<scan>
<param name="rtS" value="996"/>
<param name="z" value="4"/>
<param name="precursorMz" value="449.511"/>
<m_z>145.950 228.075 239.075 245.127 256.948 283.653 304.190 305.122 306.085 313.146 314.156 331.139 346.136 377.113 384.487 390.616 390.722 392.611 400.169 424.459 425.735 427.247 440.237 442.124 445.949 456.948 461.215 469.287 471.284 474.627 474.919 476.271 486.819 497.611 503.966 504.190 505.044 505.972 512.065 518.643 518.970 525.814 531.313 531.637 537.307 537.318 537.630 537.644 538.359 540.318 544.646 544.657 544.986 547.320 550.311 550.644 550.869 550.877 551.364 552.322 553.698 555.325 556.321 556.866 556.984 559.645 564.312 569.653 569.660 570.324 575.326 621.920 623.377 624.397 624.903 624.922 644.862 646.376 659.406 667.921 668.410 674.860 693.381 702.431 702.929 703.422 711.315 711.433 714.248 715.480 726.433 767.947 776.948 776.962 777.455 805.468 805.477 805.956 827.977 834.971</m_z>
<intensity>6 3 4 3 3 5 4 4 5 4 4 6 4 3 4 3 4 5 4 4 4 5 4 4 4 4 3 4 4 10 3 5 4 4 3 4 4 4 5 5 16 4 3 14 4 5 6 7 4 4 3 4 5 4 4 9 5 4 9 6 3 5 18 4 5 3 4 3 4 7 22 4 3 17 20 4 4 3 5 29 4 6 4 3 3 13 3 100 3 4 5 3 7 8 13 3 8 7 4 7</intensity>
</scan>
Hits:
* AGGGMSSFKTRVKSRIL: 90%
Chemical formula: C77H135N25O22S; Explained intensity: 40%; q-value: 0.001; Source protein: Seminal vesicle secretory protein 5 (Svs5, P30933); Taxon: Mus musculus; Precursor neutral mass: 1794.015 Da; Residues the ladder does not order: T10-R11, V12-L17
Peak annotations: 711.433 [y12++]; 667.921 [y11++]; 575.326 [y16+++]; 624.903 [y10++ M+1]; 556.321 [y15+++]; 624.397 [y10++]; 474.627 [y12+++]; 537.644 [y14+++ M+1]; 776.948 [y13++]; 659.406 [y11-NH3++]; 550.869 [y9++]; 486.819 [y8++]; 537.307 [y14+++]; 715.480 [y6+]; 471.284 [y4-NH3+]; 702.929 [y12-NH3++]; 805.468 [y14++]; 702.431 [y12-H2O++]; 767.947 [y13-H2O++]

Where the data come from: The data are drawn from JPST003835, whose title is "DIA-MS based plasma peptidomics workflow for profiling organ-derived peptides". Taxon: Mus musculus. Sample conditions: material: muscle; extract: endogenous peptide extract. Digestion protocol: none (no protease). Data were collected on timsTOF HT.